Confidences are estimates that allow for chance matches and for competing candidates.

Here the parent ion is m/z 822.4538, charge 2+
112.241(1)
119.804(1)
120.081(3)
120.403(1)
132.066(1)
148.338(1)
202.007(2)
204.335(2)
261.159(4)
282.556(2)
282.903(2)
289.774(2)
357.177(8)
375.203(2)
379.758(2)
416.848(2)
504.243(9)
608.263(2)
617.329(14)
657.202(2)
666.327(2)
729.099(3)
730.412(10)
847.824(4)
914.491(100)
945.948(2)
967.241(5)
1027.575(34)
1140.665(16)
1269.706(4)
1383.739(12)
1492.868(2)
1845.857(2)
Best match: SPGYVLDLIVTPQNK [0.85]
Mods: none | Calculated mass: 1642.8930 Da | Precursor mass error: +0.0 ppm | Backbone bonds with an ion: 4 of 14 | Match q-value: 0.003 | Taxon: Mus musculus | Measured neutral mass: 1642.893 Da
Fragment ions:
1027.58,y9
1140.67,y10
617.33,b6
1383.74,b13
730.41,y13++
504.24,b5
261.16,y2

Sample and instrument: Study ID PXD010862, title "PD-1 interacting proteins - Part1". The sample comes from Mus musculus. Sample conditions: material: CD4+ effector T cells; extract: Strep-Tactin affinity purification of PD-1 complexes. Protease used: trypsin. Instrument for these spectra: Orbitrap Fusion Lumos. Fragment peaks have been charge-reduced to 1+ wherever their charge could be determined.